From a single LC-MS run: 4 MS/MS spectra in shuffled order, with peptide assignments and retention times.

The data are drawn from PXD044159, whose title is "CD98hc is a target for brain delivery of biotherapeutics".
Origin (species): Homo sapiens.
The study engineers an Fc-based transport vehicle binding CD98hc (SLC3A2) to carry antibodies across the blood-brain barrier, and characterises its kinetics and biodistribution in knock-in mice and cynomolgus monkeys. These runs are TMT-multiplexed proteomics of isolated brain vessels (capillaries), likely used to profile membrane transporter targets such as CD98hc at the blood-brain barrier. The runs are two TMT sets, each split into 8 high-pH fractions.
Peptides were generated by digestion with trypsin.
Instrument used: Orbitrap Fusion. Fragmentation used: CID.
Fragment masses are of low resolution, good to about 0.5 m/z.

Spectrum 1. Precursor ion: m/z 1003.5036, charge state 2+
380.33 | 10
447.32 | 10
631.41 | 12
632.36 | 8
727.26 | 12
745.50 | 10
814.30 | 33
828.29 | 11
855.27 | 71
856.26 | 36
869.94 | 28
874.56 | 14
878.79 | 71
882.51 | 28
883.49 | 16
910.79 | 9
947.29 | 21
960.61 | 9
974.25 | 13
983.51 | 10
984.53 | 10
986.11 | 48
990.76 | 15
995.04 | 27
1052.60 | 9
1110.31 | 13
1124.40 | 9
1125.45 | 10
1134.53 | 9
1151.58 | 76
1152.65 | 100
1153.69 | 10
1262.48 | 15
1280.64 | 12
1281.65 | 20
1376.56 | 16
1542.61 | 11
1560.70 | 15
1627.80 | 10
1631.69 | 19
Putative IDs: {"IHEGC[+57.0215]EEPATHNALAK[+229.1629]": "99%"}
Peak labels: {"447.32": "y2", "631.41": "y4", "745.50": "y5", "882.51": "y6", "983.51": "y7", "1151.58": "y9", "1280.64": "y10", "814.30": "y13(2+)", "878.79": "y14(2+)", "380.33": "b3", "855.27": "b7", "1124.40": "b10", "1134.53": "y9-NH3", "1542.61": "b14-NH3", "856.26": "b7+i", "883.49": "y6+i"}
Elution time: 21.5 minutes

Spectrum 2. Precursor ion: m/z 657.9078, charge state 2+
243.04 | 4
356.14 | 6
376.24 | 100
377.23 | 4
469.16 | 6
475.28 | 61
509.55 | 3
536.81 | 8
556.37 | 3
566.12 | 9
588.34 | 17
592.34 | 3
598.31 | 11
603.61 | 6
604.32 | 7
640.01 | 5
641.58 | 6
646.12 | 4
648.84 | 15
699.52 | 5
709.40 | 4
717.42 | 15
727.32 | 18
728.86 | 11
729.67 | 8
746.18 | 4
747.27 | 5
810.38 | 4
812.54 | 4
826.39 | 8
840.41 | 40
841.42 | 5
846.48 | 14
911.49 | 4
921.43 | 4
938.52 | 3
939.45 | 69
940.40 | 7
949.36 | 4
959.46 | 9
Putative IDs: {"LEILEELVK[+229.1629]": "99%"}
Peak labels: {"376.24": "y1", "475.28": "y2", "588.34": "y3", "717.42": "y4", "846.48": "y5", "959.46": "y6", "536.81": "y7(2+)", "243.04": "b2", "356.14": "b3", "469.16": "b4", "598.31": "b5", "727.32": "b6", "840.41": "b7", "939.45": "b8", "709.40": "b6-H2O", "921.43": "b8-H2O", "911.49": "a8", "648.84": "precursor-H2O(2+)", "377.23": "y1+i", "841.42": "b7+i", "940.40": "b8+i"}
Elution time: 156.0 minutes

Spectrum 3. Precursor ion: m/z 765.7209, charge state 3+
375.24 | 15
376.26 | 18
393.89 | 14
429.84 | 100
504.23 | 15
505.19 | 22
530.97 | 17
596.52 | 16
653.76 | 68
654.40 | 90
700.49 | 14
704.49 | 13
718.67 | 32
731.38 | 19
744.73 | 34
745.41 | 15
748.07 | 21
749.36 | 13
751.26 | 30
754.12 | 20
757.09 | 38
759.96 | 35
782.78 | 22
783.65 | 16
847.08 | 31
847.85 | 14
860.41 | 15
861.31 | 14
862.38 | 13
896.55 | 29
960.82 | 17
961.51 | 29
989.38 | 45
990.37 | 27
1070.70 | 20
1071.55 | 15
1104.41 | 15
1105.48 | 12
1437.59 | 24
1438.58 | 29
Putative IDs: {"[+229.1629]-FRPIDTTMDEEQVELSR": "99%"}
Peak labels: {"375.24": "y3", "504.23": "y4", "731.38": "y6", "860.41": "y7", "989.38": "y8", "1104.41": "y9", "1437.59": "y12", "429.84": "b5(2+)", "530.97": "b7(2+)", "596.52": "b8(2+)", "653.76": "b9(2+)", "718.67": "b10(2+)", "782.78": "b11(2+)", "847.08": "b12(2+)", "896.55": "b13(2+)", "960.82": "b14(2+)", "505.19": "a2", "759.96": "precursor-H2O(3+)", "990.37": "y8+i", "1105.48": "y9+i"}
Elution time: 104.2 minutes

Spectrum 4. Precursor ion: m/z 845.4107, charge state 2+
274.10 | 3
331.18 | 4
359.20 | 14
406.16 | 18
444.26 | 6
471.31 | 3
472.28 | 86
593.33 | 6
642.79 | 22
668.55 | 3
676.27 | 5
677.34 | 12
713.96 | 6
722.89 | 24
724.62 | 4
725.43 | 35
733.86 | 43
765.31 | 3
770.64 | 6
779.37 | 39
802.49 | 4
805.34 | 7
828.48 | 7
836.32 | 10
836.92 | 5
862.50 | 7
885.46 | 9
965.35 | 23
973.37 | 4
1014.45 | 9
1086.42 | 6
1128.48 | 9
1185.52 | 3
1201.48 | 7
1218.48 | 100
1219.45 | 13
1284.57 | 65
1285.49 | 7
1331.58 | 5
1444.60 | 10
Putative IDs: {"[+229.1629]-EIPGVC[+57.0215]ENGVC[+57.0215]IN": "99%"}
Peak labels: {"406.16": "y3", "676.27": "y6", "805.34": "y7", "965.35": "y8", "1218.48": "y11", "1331.58": "y12", "359.20": "b1", "472.28": "b2", "725.43": "b5", "885.46": "b6", "1014.45": "b7", "1128.48": "b8", "1185.52": "b9", "1284.57": "b10", "1444.60": "b11", "1201.48": "y11-NH3", "331.18": "a1", "444.26": "a2", "836.32": "precursor-H2O(2+)", "1219.45": "y11+i", "1285.49": "b10+i"}
Elution time: 118.2 minutes